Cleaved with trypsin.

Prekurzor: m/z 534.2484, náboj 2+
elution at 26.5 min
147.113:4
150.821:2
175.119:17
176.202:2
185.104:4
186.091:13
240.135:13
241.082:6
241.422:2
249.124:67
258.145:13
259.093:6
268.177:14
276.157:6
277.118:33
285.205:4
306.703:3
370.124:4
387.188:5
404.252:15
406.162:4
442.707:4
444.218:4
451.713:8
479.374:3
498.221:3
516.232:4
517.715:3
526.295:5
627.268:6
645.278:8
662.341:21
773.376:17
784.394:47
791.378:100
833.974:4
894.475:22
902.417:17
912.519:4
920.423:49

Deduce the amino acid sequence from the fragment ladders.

The precursor is at m/z 534.2484, its charge is 2+, and its neutral mass is 1066.482 Da.

y series, read from the C-terminus, beginning at water plus a proton (19.018):
y1 147.113: +128.095 = K
y2 276.157: +129.044 = E
y3 404.252: +128.095 = K
y5 662.341: +258.089 = perhaps E + E
y6 791.378: +129.037 = E
y7 920.423: +129.045 = E
Step from the last y ion to MH+: 147.07 = F

Here is the b series, read from the N-terminus and starting from a proton (1.007):
b2 277.118: +276.111 = a gap (could be E + F, in either order)
b3 406.162: +129.044 = E

Partial sequence: FEE[258.089 Da]KEK.

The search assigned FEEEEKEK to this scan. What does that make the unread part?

Gap 258.089 -> EE (258.085)
Peptide mass: 1066.482 Da (calculated).

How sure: 0.99
Peak assignments: y1 +K = 147.113, y2 +E = 276.157, y3 +K = 404.252, y5 +EE = 662.341, y6 +E = 791.378, y7 +E = 920.423, b2 +FE = 277.118, b3 +E = 406.162, y2-18 = 258.145, y6-18 = 773.376, y6-18(2+) = 387.188, y7-18 = 902.417, y7-18(2+) = 451.713, a2 = 249.124, int. EE-18 = 241.082, int. EE = 259.093, int. EEEK = 516.232